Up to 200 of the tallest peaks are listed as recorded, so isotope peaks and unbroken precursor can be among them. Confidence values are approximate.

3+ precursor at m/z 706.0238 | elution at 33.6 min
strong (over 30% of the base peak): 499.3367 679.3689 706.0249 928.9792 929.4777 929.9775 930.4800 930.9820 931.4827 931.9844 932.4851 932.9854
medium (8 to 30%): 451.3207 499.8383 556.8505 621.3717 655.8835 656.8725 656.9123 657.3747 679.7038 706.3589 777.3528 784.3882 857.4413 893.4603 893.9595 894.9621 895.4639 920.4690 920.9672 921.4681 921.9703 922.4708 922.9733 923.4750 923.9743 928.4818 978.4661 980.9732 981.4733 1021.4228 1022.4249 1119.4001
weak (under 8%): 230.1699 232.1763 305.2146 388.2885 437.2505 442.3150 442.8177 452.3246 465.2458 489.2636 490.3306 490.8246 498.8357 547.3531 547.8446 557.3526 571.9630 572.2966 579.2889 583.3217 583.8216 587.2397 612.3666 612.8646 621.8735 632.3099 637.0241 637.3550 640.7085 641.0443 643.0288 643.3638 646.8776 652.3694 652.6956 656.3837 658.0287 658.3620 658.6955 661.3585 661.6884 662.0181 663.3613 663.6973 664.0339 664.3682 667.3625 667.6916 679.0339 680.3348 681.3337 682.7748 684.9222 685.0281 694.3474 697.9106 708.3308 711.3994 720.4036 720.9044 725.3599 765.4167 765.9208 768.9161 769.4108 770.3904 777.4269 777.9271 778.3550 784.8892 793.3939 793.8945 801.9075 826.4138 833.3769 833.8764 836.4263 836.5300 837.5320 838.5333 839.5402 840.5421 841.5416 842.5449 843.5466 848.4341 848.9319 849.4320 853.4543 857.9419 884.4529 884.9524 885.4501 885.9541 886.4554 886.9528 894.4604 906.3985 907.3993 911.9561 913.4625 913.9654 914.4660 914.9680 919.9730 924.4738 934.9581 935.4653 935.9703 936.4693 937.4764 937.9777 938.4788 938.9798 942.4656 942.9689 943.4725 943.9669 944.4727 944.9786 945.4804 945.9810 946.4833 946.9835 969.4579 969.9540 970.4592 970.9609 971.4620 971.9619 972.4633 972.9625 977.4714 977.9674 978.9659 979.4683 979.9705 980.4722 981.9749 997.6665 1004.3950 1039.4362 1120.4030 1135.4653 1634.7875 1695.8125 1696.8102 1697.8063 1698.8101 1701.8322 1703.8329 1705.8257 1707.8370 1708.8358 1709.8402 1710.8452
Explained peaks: 451.3207 -> y1+; 442.3150 -> y2++; 997.6665 -> y3+; 499.3367 -> y3++; 556.8505 -> y4++; 621.3717 -> y5++; 826.4138 -> y8++; 465.2458 -> b1+; 579.2889 -> b2+; 708.3308 -> b3+; 1119.4001 -> b6+; 833.3769 -> b8++; 490.8246 -> y3-NH3++; 547.8446 -> y4-H2O++; 612.3666 -> y5-H2O++; 655.8835 -> y6-H3PO4++; 720.4036 -> y7-H3PO4++; 1634.7875 -> y8-NH3+; 777.4269 -> y8-H3PO4++; 777.3528 -> b4-H3PO4+; 906.3985 -> b5-H3PO4+; 1021.4228 -> b6-H3PO4+; 1135.4653 -> b7-H3PO4+; 784.3882 -> b8-H3PO4++; 437.2505 -> a1+; 680.3348 -> a3+; 706.0249 -> p+++; 305.2146 -> cleaved tag; 442.8177 -> y2++ isotope; 452.3246 -> y1+ isotope; 499.8383 -> y3++ isotope; 557.3526 -> y4++ isotope; 612.8646 -> y5-H2O++ isotope; 621.8735 -> y5++ isotope; 656.3837 -> y6-H3PO4++ isotope; 681.3337 -> a3+ isotope; 706.3589 -> p+++ isotope; 720.9044 -> y7-H3PO4++ isotope; 777.9271 -> y8-H3PO4++ isotope; 778.3550 -> b4-H3PO4+ isotope; 784.8892 -> b8-H3PO4++ isotope; 833.8764 -> b8++ isotope; 907.3993 -> b5-H3PO4+ isotope; 1022.4249 -> b6-H3PO4+ isotope; 1120.4030 -> b6+ isotope
Match: [TMTpro]-C[Carbamidomethyl]NES[Phospho]EDNK[TMTpro]K[TMTpro] [99%]
Mods: a TMTpro tag on the N-terminus, carbamidomethylation on C1, phosphorylation on S4, a TMTpro tag on K8 and a TMTpro tag on K9 | Elemental formula: C66[13C]21H146N17[15N]6O32PS | Calculated mass: 2115.0489 Da | Intensity explained: 22% | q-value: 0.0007 | Protein match: Uncharacterized protein (PF3D7_0910200, Q8I350) | Neutral mass: 2115.050 Da | Stretches of unproven order: none

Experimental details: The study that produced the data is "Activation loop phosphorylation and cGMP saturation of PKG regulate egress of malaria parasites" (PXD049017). The sample comes from Plasmodium falciparum 3D7. Proteins were subjected to digestion with trypsin. Instrument used: Orbitrap Eclipse. Fragmentation used: CID.